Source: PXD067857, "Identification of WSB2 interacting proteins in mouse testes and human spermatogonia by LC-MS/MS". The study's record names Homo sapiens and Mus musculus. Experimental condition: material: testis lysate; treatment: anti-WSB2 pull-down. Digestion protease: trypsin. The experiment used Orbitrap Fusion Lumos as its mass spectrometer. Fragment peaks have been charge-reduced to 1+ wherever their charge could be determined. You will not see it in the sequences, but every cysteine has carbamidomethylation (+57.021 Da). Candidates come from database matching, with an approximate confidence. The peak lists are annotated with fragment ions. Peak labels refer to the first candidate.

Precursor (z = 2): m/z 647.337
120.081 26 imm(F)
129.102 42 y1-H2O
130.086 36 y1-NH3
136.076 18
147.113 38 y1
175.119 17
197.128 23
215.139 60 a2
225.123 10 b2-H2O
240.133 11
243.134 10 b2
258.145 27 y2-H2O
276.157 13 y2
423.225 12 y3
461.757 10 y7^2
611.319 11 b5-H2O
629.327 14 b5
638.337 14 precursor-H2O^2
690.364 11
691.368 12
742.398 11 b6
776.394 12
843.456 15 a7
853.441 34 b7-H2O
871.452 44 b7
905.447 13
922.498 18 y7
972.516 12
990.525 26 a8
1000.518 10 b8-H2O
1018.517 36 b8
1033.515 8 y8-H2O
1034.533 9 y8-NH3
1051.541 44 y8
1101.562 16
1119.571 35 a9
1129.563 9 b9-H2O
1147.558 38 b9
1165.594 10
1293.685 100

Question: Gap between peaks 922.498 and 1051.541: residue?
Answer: The gap is 129.043, which matches glutamate (E), residue mass 129.043.

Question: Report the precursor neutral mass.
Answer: Result 1292.659 Da; calc: (m/z − 1.00728) × 2.

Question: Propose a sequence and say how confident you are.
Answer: ELETRLEFEK
Reliability: 0.99

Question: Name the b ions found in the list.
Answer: b2, b5, b6, b7, b8 and b9.

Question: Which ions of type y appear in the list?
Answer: y1, y2, y3, y7 and y8.

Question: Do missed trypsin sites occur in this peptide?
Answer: 1, located after R5.

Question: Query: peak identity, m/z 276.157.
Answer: m/z 276.157 is y2: the last 2 residues (EK), charge 1+.